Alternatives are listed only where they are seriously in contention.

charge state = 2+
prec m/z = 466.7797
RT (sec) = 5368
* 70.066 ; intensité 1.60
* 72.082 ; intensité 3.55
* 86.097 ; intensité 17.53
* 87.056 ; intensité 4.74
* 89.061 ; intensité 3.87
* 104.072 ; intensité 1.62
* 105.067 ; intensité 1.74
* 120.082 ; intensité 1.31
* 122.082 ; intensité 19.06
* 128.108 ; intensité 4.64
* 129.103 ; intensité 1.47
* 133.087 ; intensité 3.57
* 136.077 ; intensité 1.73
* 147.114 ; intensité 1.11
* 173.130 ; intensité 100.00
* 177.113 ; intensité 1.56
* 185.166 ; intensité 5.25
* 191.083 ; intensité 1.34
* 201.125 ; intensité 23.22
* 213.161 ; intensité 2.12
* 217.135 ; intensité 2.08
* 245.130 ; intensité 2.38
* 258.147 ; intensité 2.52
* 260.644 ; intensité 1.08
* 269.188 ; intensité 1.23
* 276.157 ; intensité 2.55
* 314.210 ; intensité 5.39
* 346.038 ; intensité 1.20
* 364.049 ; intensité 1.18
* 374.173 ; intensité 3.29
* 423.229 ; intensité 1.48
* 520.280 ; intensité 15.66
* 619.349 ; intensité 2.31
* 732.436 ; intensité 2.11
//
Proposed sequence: SILVPFEK
Certainty: 99%
Formula: C45H73N9O12; Theoretical neutral mass: 931.5379 Da; Error: +7.5 ppm; Intensity explained: 81%; Bonds covered: 6 of 7; Stretches of unproven order: S1-I2
Explained peaks: 173.130 a2 | 201.125 b2 | 86.097 imm. L/I | 520.280 y4 | 314.210 b3 | 185.166 internal-LV-CO | 72.082 imm. V | 374.173 internal-PFE | 276.157 y2 | 258.147 y2-H2O | 245.130 internal-PF | 619.349 y5 | 213.161 internal-LV | 732.436 y6 | 217.135 internal-PF-CO | 70.066 imm. P | 423.229 y3 | 129.103 y1-H2O | 120.082 imm. F | 147.114 y1 | 260.644 y4^2+

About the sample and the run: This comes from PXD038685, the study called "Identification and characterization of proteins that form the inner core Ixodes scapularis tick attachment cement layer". Organisms in this study: Ixodes scapularis and Oryctolagus cuniculus. Experimental condition: extract: urea protein extract, trypsin digest. Peptides were produced with trypsin as the protease. Data were collected on Q Exactive HF.